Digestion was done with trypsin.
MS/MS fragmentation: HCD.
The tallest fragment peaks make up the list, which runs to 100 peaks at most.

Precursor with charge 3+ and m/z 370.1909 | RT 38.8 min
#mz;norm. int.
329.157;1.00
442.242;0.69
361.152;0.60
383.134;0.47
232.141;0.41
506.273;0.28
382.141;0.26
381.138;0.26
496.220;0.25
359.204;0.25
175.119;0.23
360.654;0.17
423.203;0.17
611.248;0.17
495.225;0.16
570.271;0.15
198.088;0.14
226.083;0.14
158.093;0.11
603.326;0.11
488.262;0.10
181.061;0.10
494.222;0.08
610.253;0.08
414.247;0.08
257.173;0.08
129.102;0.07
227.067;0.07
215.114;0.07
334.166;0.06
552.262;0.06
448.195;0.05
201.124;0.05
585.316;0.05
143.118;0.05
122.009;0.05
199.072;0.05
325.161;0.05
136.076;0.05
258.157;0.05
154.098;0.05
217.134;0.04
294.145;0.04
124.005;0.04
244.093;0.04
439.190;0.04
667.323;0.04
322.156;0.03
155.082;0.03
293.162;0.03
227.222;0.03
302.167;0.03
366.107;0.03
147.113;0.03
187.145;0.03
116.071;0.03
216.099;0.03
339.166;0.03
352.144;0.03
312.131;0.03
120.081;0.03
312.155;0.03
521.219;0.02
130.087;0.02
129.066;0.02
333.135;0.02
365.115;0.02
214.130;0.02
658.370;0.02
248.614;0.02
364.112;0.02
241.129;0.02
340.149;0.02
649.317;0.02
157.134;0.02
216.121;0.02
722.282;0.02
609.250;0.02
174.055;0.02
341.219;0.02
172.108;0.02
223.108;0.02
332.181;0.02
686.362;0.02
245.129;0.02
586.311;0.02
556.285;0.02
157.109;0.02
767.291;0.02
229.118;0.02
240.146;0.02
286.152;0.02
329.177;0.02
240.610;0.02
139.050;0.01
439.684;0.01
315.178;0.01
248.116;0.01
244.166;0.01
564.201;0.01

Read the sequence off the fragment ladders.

Converting the precursor at m/z 370.1909 (3+) to neutral mass gives 1107.551 Da.

y fragments, read from the C-terminus, starting with one water and one proton (19.018):
y1 175.119: +156.101 = R
y2 322.156: +147.037 = M(+15.99)
y3 423.203: +101.047 = T
y4 570.271: +147.068 = F
y5 667.323: +97.052 = P
Beyond the last y ion, up to the whole peptide (MH+): 441.24 = an unresolved gap

From a start of one proton (1.007), the b ions read from the N-terminal end:
b2 214.130: +213.123 = a gap consistent with G + R, or N + V
b3 329.157: +115.027 = D
b4 442.242: +113.085 = L/I
b6 686.362: +244.120 = a gap consistent with F + P, or L/I + M
Taking water and the last b ion from MH+ leaves 404.19 = an unresolved gap

Result: (213.123 Da)DLPFTM[Oxidation]R, incomplete where a mass is shown. L = Leu or Ile.

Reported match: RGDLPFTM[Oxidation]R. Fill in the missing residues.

213.123: RG, 213.123 by calculation
Whole peptide: calculated 1107.550 Da, measured 1107.551.

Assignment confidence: very high
Explained peaks: imm(F) = 120.081; y1-H2O = 157.109; y1-NH3 = 158.093; y1 = 175.119; b2 = 214.130; y2-CH4SO = 258.157; y5-CH4SO²⁺ = 302.167; b3-NH3 = 312.131; y2 = 322.156; y5-H2O²⁺ = 325.161; b3 = 329.157; y5²⁺ = 334.166; y3-CH4SO = 359.204; a4 = 414.247; y3 = 423.203; b4 = 442.242; y4-CH4SO = 506.273; y4-H2O = 552.262; y4 = 570.271; y5-CH4SO = 603.326; y5-H2O = 649.317; a6 = 658.370; y5 = 667.323; b6 = 686.362